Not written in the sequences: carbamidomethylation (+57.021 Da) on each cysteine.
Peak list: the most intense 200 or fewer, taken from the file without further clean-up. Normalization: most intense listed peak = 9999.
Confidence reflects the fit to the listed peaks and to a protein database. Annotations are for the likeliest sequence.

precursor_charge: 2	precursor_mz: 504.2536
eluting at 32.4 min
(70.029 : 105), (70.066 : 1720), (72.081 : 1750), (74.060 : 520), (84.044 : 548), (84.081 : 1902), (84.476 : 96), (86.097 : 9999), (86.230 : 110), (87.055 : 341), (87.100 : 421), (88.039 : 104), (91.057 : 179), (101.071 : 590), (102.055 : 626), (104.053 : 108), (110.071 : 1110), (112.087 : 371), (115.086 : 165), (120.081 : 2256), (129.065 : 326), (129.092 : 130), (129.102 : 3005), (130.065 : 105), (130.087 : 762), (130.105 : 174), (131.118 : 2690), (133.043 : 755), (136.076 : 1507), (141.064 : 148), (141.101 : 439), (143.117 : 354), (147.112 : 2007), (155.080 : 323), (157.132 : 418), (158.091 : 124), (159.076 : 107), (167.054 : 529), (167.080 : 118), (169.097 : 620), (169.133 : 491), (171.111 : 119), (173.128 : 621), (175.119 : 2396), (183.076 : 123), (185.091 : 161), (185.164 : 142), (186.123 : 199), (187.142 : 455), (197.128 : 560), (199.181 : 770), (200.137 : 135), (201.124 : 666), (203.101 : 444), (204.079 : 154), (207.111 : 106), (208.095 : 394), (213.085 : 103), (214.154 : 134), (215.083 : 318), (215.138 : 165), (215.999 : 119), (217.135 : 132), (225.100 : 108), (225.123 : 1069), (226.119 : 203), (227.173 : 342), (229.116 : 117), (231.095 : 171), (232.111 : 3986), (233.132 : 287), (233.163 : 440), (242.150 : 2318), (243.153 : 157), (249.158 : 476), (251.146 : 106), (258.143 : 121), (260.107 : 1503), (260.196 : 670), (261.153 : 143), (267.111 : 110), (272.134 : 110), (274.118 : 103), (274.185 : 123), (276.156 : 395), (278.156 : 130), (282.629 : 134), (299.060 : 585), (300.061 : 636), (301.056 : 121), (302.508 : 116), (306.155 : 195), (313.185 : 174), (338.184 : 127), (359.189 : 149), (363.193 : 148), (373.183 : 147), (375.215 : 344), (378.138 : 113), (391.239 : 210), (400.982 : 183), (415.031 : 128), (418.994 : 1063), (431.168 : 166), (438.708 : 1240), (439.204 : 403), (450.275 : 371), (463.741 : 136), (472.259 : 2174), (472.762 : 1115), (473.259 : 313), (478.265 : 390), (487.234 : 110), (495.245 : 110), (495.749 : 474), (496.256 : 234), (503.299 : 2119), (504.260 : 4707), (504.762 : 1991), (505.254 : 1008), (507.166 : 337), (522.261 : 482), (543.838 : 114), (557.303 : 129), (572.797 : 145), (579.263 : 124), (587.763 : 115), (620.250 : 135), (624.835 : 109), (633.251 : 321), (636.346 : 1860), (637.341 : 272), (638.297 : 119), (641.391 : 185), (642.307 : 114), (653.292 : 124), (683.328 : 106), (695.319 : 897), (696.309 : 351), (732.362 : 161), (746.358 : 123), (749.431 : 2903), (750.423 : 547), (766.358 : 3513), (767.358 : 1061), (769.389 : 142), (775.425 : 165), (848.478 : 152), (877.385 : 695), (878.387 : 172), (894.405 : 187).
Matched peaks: 86.097 -> imm L/I; 766.358 -> y7; 129.102 -> y1-H2O; 242.150 -> b2; 147.112 -> y1; 84.081 -> imm K-NH3; 438.708 -> y8-H2O(2+); 225.123 -> b2-NH3; 767.358 -> y7+i; 695.319 -> y6; 130.087 -> y1-NH3; 133.043 -> imm C(cam); 877.385 -> y8-NH3; 260.196 -> y2; 101.071 -> imm Q; 84.044 -> imm Q-NH3; 87.100 -> imm L/I+i; 478.265 -> y4; 391.239 -> y3; 894.405 -> y8; 130.105 -> y1-H2O+i; 313.185 -> b3; 878.387 -> y8-NH3+i; 243.153 -> b2+i; 214.154 -> a2; 638.297 -> y5; 495.245 -> p-H2O(2+); 104.053 -> imm M
Call: LQAGCSMLK
Estimated confidence: firm
Competing matches: nothing close
Mods: only the fixed ones; Chemical formula: C41H74N12O13S2; Calculated mass: 1006.4940 Da; Explained intensity: 34%; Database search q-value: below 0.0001; Observed mass: 1006.493 Da; Residues whose order the peaks leave open: none

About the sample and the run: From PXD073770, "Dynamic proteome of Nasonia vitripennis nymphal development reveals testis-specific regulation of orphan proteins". Sample organism: Nasonia vitripennis. Protease used: trypsin. Instrument used: Q Exactive HF.